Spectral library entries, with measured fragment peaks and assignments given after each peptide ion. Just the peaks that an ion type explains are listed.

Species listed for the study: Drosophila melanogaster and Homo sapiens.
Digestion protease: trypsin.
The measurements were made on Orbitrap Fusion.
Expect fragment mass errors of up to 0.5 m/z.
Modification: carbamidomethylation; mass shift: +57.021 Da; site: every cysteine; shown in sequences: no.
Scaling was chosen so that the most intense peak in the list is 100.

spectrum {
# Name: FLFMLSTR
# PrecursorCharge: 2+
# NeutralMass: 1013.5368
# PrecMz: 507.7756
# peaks
[175.12,7] y1
[233.16,68] a2
[259.09,2] y2-NH3
[261.13,26] b2
[276.14,2] y2
[346.12,3] y3-NH3
[363.16,13] y3
[364.15,2] y3 isotope
[408.11,6] b3
[458.20,1] y4-H2O
[459.17,2] y4-NH3
[476.20,31] y4
[477.21,6] y4 isotope
[607.24,36] y5
[608.20,8] y5 isotope
[754.27,100] y6
[755.24,37] y6 isotope
[867.33,8] y7
[868.36,4] y7 isotope
}
Posterior probability: 85%
Other possibilities: FIFMLSTR [15%]

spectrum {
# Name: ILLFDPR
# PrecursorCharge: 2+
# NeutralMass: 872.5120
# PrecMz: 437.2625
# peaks
[120.07,6] imm(F)
[157.01,2] y1-H2O
[175.07,15] y1
[199.17,33] a2
[227.16,19] b2
[254.12,2] y2-H2O
[255.11,4] y2-NH3
[272.12,100] y2
[312.14,3] a3
[516.17,3] y4-H2O
[534.20,3] y4
[647.27,18] y5
[648.24,6] y5 isotope
[760.35,7] y6
[761.25,3] y6 isotope
}
Posterior probability: 98%

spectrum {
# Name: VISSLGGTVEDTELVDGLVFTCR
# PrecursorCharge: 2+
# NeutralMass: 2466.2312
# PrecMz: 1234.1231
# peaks
[175.10,16] y1
[185.15,29] a2
[213.10,33] b2
[282.15,11] b3-H2O
[300.16,12] b3
[335.06,15] y2
[369.16,41] b4-H2O
[370.17,13] b4-H2O isotope
[387.18,23] b4
[436.11,44] y3
[437.14,16] y3 isotope
[472.21,15] a5
[482.21,18] b5-H2O
[557.19,10] b6
[566.20,12] y4-NH3
[583.20,100] y4
[584.15,48] y4 isotope
[682.24,49] y5
[683.24,25] y5 isotope
[697.25,23] b8-H2O
[715.28,13] b8
[796.36,17] b9-H2O
[852.34,75] y7
[853.36,36] y7 isotope
[967.30,69] y8
[968.32,39] y8 isotope
[1066.44,35] y9
[1179.51,18] y10
[1180.51,14] y10 isotope
}
Posterior probability: 99%

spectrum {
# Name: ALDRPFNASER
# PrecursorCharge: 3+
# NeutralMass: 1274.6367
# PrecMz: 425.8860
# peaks
[120.08,59] imm(F)
[157.10,70] a2 or y1-H2O
[175.11,63] y1
[185.16,22] b2
[272.18,16] a3
[304.12,18] y2
[391.19,20] y3
[462.20,21] y4
[488.78,72] y8++
[546.33,100] y9++
[576.22,14] y5
[602.60,39] y10++
[820.31,24] y7
}
Posterior probability: 99%

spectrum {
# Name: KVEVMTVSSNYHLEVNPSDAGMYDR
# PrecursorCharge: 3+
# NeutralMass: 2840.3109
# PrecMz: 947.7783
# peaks
[136.04,17] imm(Y)
[175.04,31] y1
[228.10,21] b2
[357.17,23] b3
[456.25,30] b4
[587.21,25] b5
[688.51,81] b12++
[712.20,61] y6
[713.13,29] y6 isotope
[745.26,28] b13++
[802.44,29] y14++
[809.47,83] b14++
[858.67,20] b15++
[916.08,63] b16++
[1011.35,100] y9
[1012.26,52] y9 isotope
[1027.94,46] y18++
[1065.72,17] b19++
[1077.70,20] y19++
[1125.34,69] y10
[1126.32,46] y10 isotope
[1128.22,61] y20++
[1193.70,46] y21++
[1224.38,26] y11
[1225.44,20] y11 isotope
[1308.01,17] y23++
}
Posterior probability: 99%